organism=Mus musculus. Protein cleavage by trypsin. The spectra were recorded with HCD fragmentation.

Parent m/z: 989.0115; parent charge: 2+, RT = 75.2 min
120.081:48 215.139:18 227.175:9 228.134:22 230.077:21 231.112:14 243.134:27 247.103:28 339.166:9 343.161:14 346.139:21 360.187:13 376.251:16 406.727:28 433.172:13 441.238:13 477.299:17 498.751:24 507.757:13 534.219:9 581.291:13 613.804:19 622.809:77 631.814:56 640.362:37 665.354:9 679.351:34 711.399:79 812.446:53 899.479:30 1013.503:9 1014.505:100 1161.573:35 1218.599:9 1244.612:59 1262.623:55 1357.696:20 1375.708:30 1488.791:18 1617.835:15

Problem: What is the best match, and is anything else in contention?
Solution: (tmtpro)-ATYATSDFTLLELNN (confident)

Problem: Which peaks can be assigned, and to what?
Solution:
- 120.081: imm. F
- 215.139: internal TL
- 227.175: internal LL
- 228.134: internal LN
- 230.077: y(2)-NH3
- 243.134: internal LE
- 247.103: y(2)
- 343.161: y(3)-NH3
- 360.187: y(3)
- 376.251: b(1)
- 477.299: b(2)
- 640.362: b(3)
- 711.399: b(4)
- 812.446: b(5)
- 899.479: b(6)
- 1014.505: b(7)
- 1161.573: b(8)
- 1244.612: b(9)-H2O
- 1262.623: b(9)
- 1357.696: b(10)-H2O
- 1375.708: b(10)
- 1488.791: b(11)
- 1617.835: b(12)

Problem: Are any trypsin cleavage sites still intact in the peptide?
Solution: No.

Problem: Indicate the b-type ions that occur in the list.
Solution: b1, b2, b3, b4, b5, b6, b7, b8, b9, b10, b11 and b12.

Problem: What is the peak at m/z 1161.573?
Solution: At m/z 1161.573: b(8), corresponding to the first 8 residues (ATYATSDF), charge 1+.

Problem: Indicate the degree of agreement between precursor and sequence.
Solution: m/z (calc) = 989.0104; error = +1.1 ppm.